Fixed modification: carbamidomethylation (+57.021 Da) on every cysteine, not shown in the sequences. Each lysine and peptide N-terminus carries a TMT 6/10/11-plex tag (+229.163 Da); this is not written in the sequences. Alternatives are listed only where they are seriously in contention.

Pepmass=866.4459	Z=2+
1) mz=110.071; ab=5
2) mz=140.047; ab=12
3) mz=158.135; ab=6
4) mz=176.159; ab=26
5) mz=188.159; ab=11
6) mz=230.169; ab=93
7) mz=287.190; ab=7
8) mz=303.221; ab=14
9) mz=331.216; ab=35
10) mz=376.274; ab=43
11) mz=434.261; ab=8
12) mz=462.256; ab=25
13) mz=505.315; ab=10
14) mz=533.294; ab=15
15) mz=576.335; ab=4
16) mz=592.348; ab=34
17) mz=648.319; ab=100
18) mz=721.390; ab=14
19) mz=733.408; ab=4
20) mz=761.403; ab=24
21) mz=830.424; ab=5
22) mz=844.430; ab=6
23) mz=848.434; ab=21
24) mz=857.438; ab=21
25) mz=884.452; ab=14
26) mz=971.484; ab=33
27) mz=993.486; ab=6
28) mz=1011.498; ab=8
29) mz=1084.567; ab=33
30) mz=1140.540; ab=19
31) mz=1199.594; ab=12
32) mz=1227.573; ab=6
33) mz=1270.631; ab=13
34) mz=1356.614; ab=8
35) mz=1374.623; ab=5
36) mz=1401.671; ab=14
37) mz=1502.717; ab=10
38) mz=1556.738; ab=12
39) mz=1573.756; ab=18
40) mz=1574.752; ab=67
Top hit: TMADISYESEK, confident
Modifications: only the fixed ones
Elemental formula: C69[13C]8H124N14[15N]2O26S
Precursor mass error: -1.7 ppm
Intensity explained: 77%
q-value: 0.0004
Source protein: FERM domain-containing protein (NEMVEDRAFT_v1g212713, A7SIB3)
Position in protein: 438-448
Species: Nematostella vectensis
Ion assignments: whole tag at 230.169, a1 at 303.221, b1 at 331.216, y1 at 376.274, a2 at 434.261, b2 at 462.256, y2 at 505.315, b3 at 533.294, y3 at 592.348, b4 at 648.319, y4 at 721.390, a5 at 733.408, b5 at 761.403, b6-H2O at 830.424, b6 at 848.434, prec-H2O²⁺ at 857.438, y5 at 884.452, y6 at 971.484, b7-H2O at 993.486, b7 at 1011.498, y7 at 1084.567, b8 at 1140.540, y8 at 1199.594, b9 at 1227.573, y9 at 1270.631, b10 at 1356.614, y10 at 1401.671

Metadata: The sample derives from Nematostella vectensis. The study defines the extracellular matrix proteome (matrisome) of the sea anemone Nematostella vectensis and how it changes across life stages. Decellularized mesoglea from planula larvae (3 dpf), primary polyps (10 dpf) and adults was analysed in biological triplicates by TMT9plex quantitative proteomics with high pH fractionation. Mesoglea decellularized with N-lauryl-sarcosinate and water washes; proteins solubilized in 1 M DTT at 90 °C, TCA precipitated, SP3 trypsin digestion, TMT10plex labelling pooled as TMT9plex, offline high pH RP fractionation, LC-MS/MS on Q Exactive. Experimental condition: material: decellularized mesoglea (extracellular matrix). The proteins had been digested by trypsin. What were the spectra measured on? Q Exactive.